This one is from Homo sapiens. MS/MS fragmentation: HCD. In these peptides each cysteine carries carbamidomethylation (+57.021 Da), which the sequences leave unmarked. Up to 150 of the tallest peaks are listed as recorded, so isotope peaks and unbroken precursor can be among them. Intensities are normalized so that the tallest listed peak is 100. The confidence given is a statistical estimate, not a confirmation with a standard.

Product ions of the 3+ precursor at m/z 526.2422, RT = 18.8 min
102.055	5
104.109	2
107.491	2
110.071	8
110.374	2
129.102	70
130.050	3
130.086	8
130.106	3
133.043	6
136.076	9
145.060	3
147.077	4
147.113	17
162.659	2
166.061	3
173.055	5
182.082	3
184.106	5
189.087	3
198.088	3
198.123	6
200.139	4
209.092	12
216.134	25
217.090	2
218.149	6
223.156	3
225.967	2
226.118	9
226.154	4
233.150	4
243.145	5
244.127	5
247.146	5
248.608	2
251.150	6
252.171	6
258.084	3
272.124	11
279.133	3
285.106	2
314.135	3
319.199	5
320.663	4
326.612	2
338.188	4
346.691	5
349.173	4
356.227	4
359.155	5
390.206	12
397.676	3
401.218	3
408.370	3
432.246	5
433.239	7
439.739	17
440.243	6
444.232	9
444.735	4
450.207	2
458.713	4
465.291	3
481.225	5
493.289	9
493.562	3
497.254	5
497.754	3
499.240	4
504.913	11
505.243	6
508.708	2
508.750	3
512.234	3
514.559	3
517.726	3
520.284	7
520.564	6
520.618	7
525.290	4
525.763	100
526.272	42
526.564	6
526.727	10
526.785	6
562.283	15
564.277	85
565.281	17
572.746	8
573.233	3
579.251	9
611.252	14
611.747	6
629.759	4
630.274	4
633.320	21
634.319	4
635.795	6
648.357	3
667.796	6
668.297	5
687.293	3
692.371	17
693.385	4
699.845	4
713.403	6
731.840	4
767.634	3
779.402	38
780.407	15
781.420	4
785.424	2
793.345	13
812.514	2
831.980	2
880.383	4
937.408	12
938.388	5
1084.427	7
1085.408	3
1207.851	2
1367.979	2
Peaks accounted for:
| m/z | ion |
|---|---|
| 102.06 | imm E |
| 110.07 | imm H |
| 129.10 | y(1)-H2O |
| 130.09 | y(1)-NH3 |
| 130.11 | y(1)-H2O 13C |
| 133.04 | imm C(cam) |
| 147.11 | y(1) |
| 200.14 | y(2)-H2O |
| 218.15 | y(2) |
| 226.12 | b(2)-NH3 |
| 243.15 | b(2) |
| 247.15 | b(4)²⁺ |
| 319.20 | y(3) |
| 320.66 | b(5)²⁺ |
| 349.17 | b(6)²⁺ |
| 356.23 | b(3) |
| 433.24 | y(4) |
| 465.29 | a(4) |
| 493.29 | b(4) |
| 504.91 | prec-CH4SO³⁺ |
| 505.24 | prec-CH4SO³⁺ 13C |
| 520.56 | prec-NH3³⁺ |
| 562.28 | y(5) |
| 572.75 | b(10)²⁺ |
| 579.25 | y(11)-CH4SO²⁺ |
| 611.25 | y(11)²⁺ |
| 629.76 | b(11)²⁺ |
| 633.32 | y(6) |
| 634.32 | y(6) 13C |
| 635.80 | y(12)-CH4SO²⁺ |
| 667.80 | y(12)²⁺ |
| 668.30 | y(12)²⁺ 13C |
| 699.85 | y(13)-CH4SO²⁺ |
| 731.84 | y(13)²⁺ |
| 793.35 | y(7) |
| 880.38 | y(8) |
| 937.41 | y(9) |
| 1084.43 | y(10) |
Candidate: NKIHM[Oxidation]GSCAENTAK
Confidence in the match: fairly high
Modified residues: oxidation on M5 | Monoisotopic mass: 1575.7134 Da | Bond coverage: 13 of 13 | Observed mass: 1575.705 Da